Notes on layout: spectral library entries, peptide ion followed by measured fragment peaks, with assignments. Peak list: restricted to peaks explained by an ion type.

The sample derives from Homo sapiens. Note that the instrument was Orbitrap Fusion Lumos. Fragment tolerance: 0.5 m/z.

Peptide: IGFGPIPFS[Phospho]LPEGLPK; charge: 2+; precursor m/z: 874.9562
120.07: 41% imm F;
129.18: 22% y1-H2O;
171.20: 17% b2;
226.14: 17% y2-H2O;
244.18: 47% y2;
444.24: 24% a5;
472.18: 28% b5;
557.31: 37% a6;
567.25: 20% b6-H2O;
582.80: 35% y10++;
585.31: 28% b6;
640.34: 36% y6;
822.48: 19% y8-H3PO4;
1066.69: 100% y10-H3PO4;
1164.66: 47% y10;
1165.67: 19% y10 isotope
ID confidence: secure, 99%